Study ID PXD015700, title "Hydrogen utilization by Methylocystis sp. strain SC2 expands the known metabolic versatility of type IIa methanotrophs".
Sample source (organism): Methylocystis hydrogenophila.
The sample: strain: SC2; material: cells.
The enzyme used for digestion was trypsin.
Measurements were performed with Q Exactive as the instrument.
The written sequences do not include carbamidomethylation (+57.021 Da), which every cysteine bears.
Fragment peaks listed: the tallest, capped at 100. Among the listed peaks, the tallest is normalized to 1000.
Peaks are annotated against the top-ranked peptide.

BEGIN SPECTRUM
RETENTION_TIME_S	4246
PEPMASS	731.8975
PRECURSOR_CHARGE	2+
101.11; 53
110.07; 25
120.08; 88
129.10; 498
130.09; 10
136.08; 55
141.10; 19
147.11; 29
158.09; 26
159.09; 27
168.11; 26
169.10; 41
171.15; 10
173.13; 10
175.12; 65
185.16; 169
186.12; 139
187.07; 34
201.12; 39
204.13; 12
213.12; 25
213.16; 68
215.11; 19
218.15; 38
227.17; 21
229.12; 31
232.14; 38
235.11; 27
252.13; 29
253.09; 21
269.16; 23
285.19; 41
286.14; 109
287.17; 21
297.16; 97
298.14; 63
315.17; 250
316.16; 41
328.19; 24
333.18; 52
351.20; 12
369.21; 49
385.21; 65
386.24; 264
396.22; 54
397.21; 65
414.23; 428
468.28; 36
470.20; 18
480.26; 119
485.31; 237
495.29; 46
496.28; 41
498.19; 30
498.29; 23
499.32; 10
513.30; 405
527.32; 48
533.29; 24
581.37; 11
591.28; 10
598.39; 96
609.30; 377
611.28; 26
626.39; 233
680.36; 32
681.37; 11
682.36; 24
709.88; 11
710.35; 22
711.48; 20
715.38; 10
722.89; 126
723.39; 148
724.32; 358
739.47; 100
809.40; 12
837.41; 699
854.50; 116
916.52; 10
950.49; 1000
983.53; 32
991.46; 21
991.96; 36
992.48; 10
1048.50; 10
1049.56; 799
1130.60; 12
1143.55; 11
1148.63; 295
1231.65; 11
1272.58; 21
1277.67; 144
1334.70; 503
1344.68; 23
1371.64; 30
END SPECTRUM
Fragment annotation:
175.12  y1
232.14  y2
480.26  y4
609.30  y5
724.32  y6
837.41  y7
950.49  y8
1049.56  y9
1148.63  y10
1277.67  y11
1334.70  y12
186.12  b2
315.17  b3
414.23  b4
513.30  b5
626.39  b6
739.47  b7
854.50  b8
983.53  b9
1130.60  b10
1231.65  b11
158.09  y1-NH3
215.11  y2-NH3
316.16  y3-NH3
591.28  y5-H2O
168.11  b2-H2O
169.10  b2-NH3
297.16  b3-H2O
298.14  b3-NH3
396.22  b4-H2O
397.21  b4-NH3
495.29  b5-H2O
496.28  b5-NH3
101.11  a1
287.17  a3
386.24  a4
485.31  a5
598.39  a6
711.48  a7
722.89  precursor-H2O^2
723.39  precursor-NH3^2
187.07  GE internal
201.12  EV-CO internal
227.17  II internal
229.12  EV internal
286.14  GEV internal
328.19  EVV internal
385.21  GEVV internal
120.08  immonium F
Rank 1: KGEVVIIDEFTGR
ID confidence: firm, 99%
Calculated monoisotopic mass: 1461.7827 Da | Explained intensity: 82% | Cleavages seen: 12 of 12
Probable second peptide in the scan: VLSTDGHIVEGNYEFTVDAK (3+, m/z 732.03): y1 147.11, b2 213.16, y2 218.15, y5 533.29, y6 680.36, y7 809.40, y11 1272.58, y12 1371.64